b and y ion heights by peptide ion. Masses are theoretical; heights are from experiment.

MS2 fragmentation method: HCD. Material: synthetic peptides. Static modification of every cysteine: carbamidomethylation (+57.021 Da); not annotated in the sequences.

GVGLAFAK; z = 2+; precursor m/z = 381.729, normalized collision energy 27
147.113 [11] y(1) / 157.097 [28] b(2) /
214.119 [5] b(3) / 218.150 [8] y(2) /
365.218 [11] y(3) / 436.255 [11] y(4) /
549.340 [5] y(5) / 606.361 [100] y(6)

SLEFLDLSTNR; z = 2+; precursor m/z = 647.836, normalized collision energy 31
175.119 [9] y(1) / 201.123 [68] b(2) /
289.162 [4] y(2) / 330.166 [47] b(3) /
390.210 [17] y(3) / 409.722 [1] y(7)^2+ /
477.234 [56] b(4) / 477.242 [56] y(4) /
483.256 [1] y(8)^2+ / 590.318 [60] b(5) /
590.326 [60] y(5) / 705.345 [100] b(6) /
705.353 [100] y(6) / 818.429 [61] b(7) /
818.437 [61] y(7) / 965.505 [63] y(8) /
1094.548 [47] y(9)

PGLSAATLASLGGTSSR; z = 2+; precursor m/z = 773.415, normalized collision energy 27
155.081 [23] b(2) / 175.119 [6] y(1) /
262.151 [3] y(2) / 268.166 [30] b(3) /
349.183 [4] y(3) / 355.198 [20] b(4) /
426.235 [26] b(5) / 450.231 [4] y(4) /
497.272 [34] b(6) / 507.252 [10] y(5) /
564.274 [38] y(6) / 598.320 [17] b(7) /
677.358 [17] y(7) / 711.404 [15] b(8) /
764.390 [100] y(8) / 782.441 [17] b(9) /
835.427 [74] y(9) / 869.473 [6] b(10) /
948.511 [39] y(10) / 982.557 [2] b(11) /
1039.578 [2] b(12) / 1049.559 [55] y(11) /
1120.596 [40] y(12) / 1191.633 [19] y(13) /
1278.665 [26] y(14) / 1391.749 [2] y(15) /
1448.770 [4] y(16)